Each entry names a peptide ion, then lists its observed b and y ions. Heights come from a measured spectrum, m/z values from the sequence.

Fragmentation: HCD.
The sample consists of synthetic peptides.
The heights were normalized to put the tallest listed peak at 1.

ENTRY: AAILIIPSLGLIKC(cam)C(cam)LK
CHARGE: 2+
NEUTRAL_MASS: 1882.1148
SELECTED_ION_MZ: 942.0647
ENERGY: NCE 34
M/Z,INTENSITY,assignment
147.113,0.185,y1
256.166,0.718,b3
260.197,0.085,y2
369.250,1.000,b4
482.334,0.358,b5
580.258,0.073,y4
644.859,0.139,y11²⁺
708.353,0.243,y5
821.437,0.097,y6
991.543,0.094,y8
1288.712,1.000,y11
1401.796,0.224,y12
1514.880,0.086,y13
END

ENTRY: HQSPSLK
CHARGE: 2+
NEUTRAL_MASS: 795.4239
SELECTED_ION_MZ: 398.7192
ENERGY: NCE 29
M/Z,INTENSITY,assignment
147.113,1.000,y1
225.608,0.041,b4²⁺
260.197,0.243,y2
266.125,0.932,b2
269.124,0.028,b5²⁺
347.229,0.118,y3
353.157,0.440,b3
444.282,0.375,y4
450.210,0.031,b4
531.314,0.565,y5
537.242,0.646,b5
650.326,0.194,b6
659.372,0.405,y6
END

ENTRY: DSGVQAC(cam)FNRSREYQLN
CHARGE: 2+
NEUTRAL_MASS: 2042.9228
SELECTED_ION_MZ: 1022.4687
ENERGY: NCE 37
M/Z,INTENSITY,assignment
133.061,0.201,y1
203.066,0.107,b2
246.145,0.109,y2
260.088,0.428,b3
359.156,0.471,b4
374.203,0.023,y3
487.215,0.108,b5
533.275,0.021,y8²⁺
558.252,0.145,b6
663.831,0.046,y10²⁺
689.818,0.197,b12²⁺
718.282,0.026,b7
743.846,0.034,y11²⁺
754.339,0.135,b13²⁺
779.365,0.056,y12²⁺
822.410,0.063,y6
835.871,0.081,b14²⁺
843.394,0.049,y13²⁺
899.900,0.284,b15²⁺
909.442,0.156,y7
921.439,0.033,y15²⁺
956.442,1.000,b16²⁺
964.955,0.737,y16²⁺
1135.495,0.051,b10
END

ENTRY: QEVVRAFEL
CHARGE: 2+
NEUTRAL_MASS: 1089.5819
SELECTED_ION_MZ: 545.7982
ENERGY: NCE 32
M/Z,INTENSITY,assignment
132.102,0.415,y1
258.108,0.167,b2
261.145,0.045,y2
357.177,0.051,b3
408.213,0.013,y3
417.248,0.016,y7²⁺
480.251,0.398,b8²⁺
612.346,0.037,b5
635.351,0.345,y5
683.383,0.044,b6
734.420,0.582,y6
830.452,0.072,b7
833.488,1.000,y7
959.495,0.106,b8
962.531,0.216,y8
END